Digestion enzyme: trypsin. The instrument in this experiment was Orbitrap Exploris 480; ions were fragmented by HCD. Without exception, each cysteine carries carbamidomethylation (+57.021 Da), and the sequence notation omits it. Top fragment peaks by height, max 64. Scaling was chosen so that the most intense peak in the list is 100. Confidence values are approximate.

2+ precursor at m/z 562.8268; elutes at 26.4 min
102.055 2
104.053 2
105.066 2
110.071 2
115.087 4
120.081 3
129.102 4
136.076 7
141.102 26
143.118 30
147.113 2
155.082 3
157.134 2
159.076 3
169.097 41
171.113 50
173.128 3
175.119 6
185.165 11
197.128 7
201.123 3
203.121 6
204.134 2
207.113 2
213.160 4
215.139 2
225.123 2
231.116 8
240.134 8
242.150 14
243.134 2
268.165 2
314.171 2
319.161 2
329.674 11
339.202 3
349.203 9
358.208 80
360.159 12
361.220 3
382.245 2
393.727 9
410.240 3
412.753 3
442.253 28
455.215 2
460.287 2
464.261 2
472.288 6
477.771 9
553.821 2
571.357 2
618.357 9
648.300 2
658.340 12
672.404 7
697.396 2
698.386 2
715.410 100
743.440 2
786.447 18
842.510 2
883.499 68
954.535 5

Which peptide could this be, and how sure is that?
{"GLAPAPGTVVSR": "almost certain, 99%"}

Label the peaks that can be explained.
y7 715.410
y7^2 358.208
y9 883.499
b2 171.113
internal AP 169.097
a2 143.118
y9^2 442.253
internal AP-28 141.102
y8 786.447
b3 242.150
y7-18^2 349.203
y10^2 477.771
y6 618.357
y8^2 393.727
internal APA 240.134
y1 175.119
y10 954.535
b4 339.202
internal GT 159.076
b5 410.240
y3 361.220
internal PG 155.082
internal TV-28 173.128
internal TV 201.123
precursor-18^2 553.821
y4 460.287
a5 382.245
y7-17 698.386
y7-18 697.396